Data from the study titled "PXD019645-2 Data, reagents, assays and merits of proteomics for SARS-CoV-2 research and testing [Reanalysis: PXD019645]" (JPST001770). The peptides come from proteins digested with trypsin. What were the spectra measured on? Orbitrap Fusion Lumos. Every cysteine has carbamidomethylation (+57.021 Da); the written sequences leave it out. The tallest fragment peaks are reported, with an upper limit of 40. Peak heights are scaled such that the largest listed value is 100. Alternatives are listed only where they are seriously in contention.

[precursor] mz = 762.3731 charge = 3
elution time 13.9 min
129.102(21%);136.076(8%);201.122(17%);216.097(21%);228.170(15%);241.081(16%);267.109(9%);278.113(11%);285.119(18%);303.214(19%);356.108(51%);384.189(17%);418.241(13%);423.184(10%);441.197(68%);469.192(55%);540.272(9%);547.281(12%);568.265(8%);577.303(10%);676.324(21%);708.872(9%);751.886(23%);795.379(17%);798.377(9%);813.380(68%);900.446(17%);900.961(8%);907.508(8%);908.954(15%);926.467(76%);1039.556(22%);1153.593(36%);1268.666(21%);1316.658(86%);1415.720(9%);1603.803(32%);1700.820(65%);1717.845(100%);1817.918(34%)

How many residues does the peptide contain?
Its length is 19 residues.

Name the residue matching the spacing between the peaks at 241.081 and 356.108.
Delta = 115.027; match: aspartate (D) (residue mass 115.027).

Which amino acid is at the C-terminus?
Lysine, K.

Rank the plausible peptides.
[Gln->pyro-Glu]-QEDLVNTSVYNILHEEDRK
Match probability: 99%
Next best: none close

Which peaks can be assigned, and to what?
- 303.214: y2
- 418.241: y3
- 547.281: y4
- 676.324: y5
- 813.380: y6
- 926.467: y7
- 1039.556: y8
- 1153.593: y9
- 577.303: y9(2+)
- 1316.658: y10
- 1415.720: y11
- 751.886: y12(2+)
- 1603.803: y13
- 1717.845: y14
- 908.954: y15(2+)
- 241.081: b2
- 356.108: b3
- 469.192: b4
- 568.265: b5
- 129.102: y1-18
- 795.379: y6-18
- 1700.820: y14-17
- 900.446: y15-17(2+)
- 441.197: a4
- 216.097: NT internal
- 267.109: HE internal
- 278.113: YN internal
- 136.076: immonium Y

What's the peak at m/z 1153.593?
Assignment for m/z 1153.593: y9, i.e. the last 9 residues (NILHEEDRK), charge 1+.

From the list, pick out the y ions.
y2, y3, y4, y5, y6, y7, y8, y9, y10, y11, y12, y13, y14 and y15.

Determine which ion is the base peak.
The ion y14 gives the peak at m/z 1717.845; it corresponds to the last 14 residues (NTSVYNILHEEDRK), charge 1+.

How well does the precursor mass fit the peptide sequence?
A theoretical m/z of 762.3730 puts the error at +0.1 ppm.